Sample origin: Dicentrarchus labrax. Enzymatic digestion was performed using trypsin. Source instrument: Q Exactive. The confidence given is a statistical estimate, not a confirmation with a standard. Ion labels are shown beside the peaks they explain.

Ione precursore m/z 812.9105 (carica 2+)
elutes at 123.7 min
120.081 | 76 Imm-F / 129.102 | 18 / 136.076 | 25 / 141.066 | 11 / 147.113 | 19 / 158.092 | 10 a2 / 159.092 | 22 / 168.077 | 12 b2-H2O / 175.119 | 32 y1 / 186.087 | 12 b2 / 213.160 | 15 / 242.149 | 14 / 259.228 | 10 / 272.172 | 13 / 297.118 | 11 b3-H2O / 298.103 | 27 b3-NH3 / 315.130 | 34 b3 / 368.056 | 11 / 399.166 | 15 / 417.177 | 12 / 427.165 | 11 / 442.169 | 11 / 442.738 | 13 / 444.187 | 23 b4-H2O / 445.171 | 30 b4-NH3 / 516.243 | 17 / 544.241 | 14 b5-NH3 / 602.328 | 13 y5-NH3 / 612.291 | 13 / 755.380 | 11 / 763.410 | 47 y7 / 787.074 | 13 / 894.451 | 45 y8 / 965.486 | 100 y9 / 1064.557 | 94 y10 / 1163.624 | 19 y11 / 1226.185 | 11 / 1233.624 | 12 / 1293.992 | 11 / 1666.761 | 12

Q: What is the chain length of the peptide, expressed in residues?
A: Residue count: 15.

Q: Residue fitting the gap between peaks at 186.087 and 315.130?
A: Measured gap 129.043 versus residue mass 129.043: a match to glutamate (E).

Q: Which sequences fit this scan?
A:
* QGEFVVAMGSPFSLR: 99%

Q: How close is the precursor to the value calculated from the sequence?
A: The theoretical value, m/z 812.9112, yields a relative error of -0.9 ppm.

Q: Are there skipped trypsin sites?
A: No missed sites.

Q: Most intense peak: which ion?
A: m/z 965.486 is labelled y9, which refers to the last 9 residues (AMGSPFSLR), charge 1+.